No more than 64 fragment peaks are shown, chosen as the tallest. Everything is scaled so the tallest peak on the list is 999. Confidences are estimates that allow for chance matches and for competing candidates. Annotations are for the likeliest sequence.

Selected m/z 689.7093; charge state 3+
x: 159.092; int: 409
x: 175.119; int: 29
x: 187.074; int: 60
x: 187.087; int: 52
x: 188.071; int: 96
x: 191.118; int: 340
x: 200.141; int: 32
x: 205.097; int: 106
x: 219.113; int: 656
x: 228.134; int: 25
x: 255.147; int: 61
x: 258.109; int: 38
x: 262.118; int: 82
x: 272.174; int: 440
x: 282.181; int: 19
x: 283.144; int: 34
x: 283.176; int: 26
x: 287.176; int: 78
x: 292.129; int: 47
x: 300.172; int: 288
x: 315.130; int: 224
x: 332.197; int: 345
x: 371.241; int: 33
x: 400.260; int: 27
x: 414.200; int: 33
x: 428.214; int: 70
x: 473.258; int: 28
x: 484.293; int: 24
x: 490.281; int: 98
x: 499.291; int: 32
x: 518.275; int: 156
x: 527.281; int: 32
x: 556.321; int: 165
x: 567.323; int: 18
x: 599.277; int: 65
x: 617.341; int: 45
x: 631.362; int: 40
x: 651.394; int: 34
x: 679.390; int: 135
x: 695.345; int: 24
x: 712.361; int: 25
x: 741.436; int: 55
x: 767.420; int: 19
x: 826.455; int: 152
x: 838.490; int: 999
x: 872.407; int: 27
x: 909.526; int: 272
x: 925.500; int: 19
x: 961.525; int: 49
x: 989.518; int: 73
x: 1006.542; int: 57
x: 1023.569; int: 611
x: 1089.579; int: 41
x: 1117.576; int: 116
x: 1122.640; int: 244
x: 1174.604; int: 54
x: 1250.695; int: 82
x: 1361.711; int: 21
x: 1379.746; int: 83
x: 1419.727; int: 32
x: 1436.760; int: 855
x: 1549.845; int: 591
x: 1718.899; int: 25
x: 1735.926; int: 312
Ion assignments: 175.119 -> y1, 272.174 -> y2, 371.241 -> y3, 556.321 -> y5, 741.436 -> y7, 838.490 -> y8, 909.526 -> y9, 1023.569 -> y10, 1122.640 -> y11, 1250.695 -> y12, 1379.746 -> y13, 1436.760 -> y14, 1549.845 -> y15, 1735.926 -> y16, 219.113 -> b2, 332.197 -> b3, 518.275 -> b4, 631.362 -> b5, 255.147 -> y2-NH3, 1006.542 -> y10-NH3, 617.341 -> y12-NH3 2+, 1419.727 -> y14-NH3, 1718.899 -> y16-NH3, 191.118 -> a2, 490.281 -> a4, 200.141 -> QV-CO internal, 228.134 -> QV internal, 258.109 -> EQ internal, 283.176 -> PGK internal, 300.172 -> LW internal, 315.130 -> GEQ internal, 414.200 -> GEQV internal, 428.214 -> LGEQ internal, 484.293 -> ALWL internal, 567.323 -> PGKGQV internal, 159.092 -> W immonium
Sequence: FALWLGEQVNAPGKGQVPR 99%
PTMs: none
Chemical formula: C95H147N27O25
Precursor mass error: -0.0 ppm
Matched intensity: 83%
Cleavages seen: 15 of 18
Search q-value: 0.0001
Protein's organism: Nitrososphaera viennensis
Precursor neutral mass: 2066.106 Da

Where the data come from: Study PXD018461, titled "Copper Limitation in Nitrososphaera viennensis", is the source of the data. Sample source (organism): Nitrososphaera viennensis EN76. Conditions of this sample: strain: EN76; material: cells; treatment: copper limitation (TETA chelator); time: 13 days; extract: TRIzol protein extract. The digestion used trypsin. What were the spectra measured on? Q Exactive Plus. Where isotope peaks gave a fragment's charge, it was converted to its singly charged m/z.